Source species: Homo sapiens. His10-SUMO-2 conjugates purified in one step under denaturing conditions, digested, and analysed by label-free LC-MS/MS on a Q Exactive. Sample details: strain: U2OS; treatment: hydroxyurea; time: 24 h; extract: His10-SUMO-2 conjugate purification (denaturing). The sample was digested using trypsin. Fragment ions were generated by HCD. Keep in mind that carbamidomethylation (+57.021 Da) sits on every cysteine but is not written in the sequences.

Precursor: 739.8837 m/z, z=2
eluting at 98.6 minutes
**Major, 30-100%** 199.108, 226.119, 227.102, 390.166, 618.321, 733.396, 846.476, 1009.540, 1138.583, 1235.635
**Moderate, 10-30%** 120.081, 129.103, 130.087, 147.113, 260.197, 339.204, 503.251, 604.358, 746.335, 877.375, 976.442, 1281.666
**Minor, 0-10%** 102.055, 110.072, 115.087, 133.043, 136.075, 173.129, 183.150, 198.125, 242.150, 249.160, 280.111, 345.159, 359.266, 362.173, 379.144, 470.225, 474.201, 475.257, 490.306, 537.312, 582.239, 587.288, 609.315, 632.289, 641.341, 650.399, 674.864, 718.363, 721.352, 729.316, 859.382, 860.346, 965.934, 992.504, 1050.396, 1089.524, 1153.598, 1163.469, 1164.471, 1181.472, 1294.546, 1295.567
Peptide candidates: {"(carb)-SLPEYLENMVIK": 0.99}
Intensity explained: 74%
Bonds covered: 10 of 11
From protein: THO complex subunit 1 (THOC1, Q96FV9)
Organism: Homo sapiens
Stretches of unproven order: E7-N8
Annotated peaks:
147.113 y1
260.197 y2
359.266 y3
490.306 y4
733.396 y6
846.476 y7
1009.540 y8
1138.583 y9
1235.635 y10
618.321 y10 2+
674.864 y11 2+
470.225 b4
129.103 y1-H2O
130.087 y1-NH3
609.315 y10-H2O 2+
226.119 b2-H2O
199.108 int PE-CO
227.102 int PE
345.159 int NMV
390.166 int PEY
474.201 int ENMV
503.251 int LPEY
632.289 int PEYLE
746.335 int PEYLEN
102.055 immonium E
136.075 immonium Y